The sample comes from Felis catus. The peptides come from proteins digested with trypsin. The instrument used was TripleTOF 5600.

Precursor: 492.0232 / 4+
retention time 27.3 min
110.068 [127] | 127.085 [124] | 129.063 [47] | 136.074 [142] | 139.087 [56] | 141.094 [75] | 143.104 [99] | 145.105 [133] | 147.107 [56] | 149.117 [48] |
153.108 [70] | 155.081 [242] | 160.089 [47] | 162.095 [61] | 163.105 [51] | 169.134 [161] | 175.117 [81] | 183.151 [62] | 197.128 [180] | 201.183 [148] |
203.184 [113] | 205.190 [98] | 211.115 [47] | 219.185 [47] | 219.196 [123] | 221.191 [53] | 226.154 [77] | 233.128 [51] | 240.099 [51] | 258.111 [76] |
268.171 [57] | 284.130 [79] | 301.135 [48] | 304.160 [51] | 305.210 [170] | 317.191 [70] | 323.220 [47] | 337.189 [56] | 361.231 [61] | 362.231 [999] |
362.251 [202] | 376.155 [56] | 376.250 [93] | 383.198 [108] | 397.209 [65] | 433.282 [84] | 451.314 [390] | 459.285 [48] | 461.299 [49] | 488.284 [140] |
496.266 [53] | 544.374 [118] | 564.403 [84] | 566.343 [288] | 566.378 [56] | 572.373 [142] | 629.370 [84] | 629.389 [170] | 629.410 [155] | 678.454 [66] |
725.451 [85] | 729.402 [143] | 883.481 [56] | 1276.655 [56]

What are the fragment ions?
m/z 451.31: y1
m/z 566.34: y2
m/z 729.40: y3
m/z 883.48: y5
m/z 362.23: b1
m/z 459.29: b2
m/z 572.37: b3
m/z 629.39: b4
m/z 544.37: a3
m/z 136.07: imm Y
m/z 305.21: cleaved tag

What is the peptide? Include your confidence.
(+304.21)-GPIGPVEQGPYDK(+304.21), 99%

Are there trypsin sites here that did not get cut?
No missed sites.

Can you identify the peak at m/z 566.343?
The peak at m/z 566.343 is the ion y2, which here means the last 2 residues (DK), charge 1+.